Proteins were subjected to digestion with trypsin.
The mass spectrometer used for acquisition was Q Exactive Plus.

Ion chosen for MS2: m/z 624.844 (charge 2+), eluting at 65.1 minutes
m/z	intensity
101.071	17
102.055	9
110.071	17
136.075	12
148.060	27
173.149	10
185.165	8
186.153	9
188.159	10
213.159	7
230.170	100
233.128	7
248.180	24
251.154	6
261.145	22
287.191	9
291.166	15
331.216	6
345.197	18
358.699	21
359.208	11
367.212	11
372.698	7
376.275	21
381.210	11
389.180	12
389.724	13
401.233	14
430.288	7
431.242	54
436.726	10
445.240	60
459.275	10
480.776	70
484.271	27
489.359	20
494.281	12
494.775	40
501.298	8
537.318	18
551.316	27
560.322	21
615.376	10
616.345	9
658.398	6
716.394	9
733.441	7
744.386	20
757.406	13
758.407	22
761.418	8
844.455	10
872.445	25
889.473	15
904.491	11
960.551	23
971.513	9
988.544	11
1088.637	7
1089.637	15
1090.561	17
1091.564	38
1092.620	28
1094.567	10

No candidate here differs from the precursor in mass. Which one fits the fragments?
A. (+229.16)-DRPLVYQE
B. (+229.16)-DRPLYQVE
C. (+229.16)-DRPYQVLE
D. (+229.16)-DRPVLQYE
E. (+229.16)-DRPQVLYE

C.

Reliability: very strong, 99%
Ions assigned: 101.071: Imm-Q, 102.055: Imm-E, 136.075: Imm-Y, 148.060: y1, 230.170: whole tag, 261.145: y2, 345.197: b1, 372.698: b4-NH3²⁺, 381.210: b4²⁺, 389.180: PYQ internal, 436.726: b5-NH3²⁺, 445.240: b5²⁺, 484.271: b2-NH3, 494.775: b6²⁺, 501.298: b2, 551.316: b7²⁺, 744.386: b4-NH3, 761.418: b4, 872.445: b5-NH3, 889.473: b5, 904.491: y7, 960.551: a6, 971.513: b6-NH3, 988.544: b6